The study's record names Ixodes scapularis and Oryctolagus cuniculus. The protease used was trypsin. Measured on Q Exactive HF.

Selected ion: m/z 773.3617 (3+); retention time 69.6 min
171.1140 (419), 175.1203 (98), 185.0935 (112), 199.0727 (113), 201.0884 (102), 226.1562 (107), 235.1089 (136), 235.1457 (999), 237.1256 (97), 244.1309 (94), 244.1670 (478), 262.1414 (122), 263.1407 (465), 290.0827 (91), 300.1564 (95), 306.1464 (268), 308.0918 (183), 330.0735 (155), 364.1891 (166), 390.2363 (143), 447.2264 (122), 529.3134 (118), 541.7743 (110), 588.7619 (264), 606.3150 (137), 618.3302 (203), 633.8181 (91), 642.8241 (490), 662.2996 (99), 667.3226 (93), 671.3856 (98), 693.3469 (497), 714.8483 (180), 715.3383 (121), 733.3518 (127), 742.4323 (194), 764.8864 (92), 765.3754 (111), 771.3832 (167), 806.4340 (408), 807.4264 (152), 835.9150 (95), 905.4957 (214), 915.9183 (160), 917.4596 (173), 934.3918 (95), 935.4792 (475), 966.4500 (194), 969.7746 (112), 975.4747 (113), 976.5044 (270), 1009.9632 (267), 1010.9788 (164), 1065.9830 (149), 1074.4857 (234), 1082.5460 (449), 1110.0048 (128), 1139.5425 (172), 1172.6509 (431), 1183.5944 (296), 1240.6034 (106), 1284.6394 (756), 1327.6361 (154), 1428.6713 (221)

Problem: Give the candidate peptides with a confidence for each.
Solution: VAESTC[+57.0215]ELTSTYN[+0.9840]KDTC[+57.0215]LPK (0.95)

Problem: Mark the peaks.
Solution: y2 244.1670, b2 171.1140, y17^2 1009.9632, y18^2 1074.4857, y12 1428.6713, y5 618.3302, y16^2 966.4500, y12^2 714.8483, y9 1139.5425, y13^2 771.3832, y15^2 915.9183, y11 1327.6361, y18-17^2 1065.9830, y19^2 1110.0048, y6 733.3518, y6-18 715.3383, y2-18 226.1562, y10 1240.6034, y14^2 835.9150, b3 300.1564

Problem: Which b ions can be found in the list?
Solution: b2 and b3.

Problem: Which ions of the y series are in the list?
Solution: y2, y5, y6, y9, y10, y11, y12, y13, y14, y15, y16, y17, y18 and y19.

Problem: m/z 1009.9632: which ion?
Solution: The peak at m/z 1009.9632 belongs to y17^2, i.e. the last 17 residues (STCELTSTYNKDTCLPK), charge 2+.

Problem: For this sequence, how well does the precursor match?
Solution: theoretical_mz=773.3557; error=+7.7 ppm.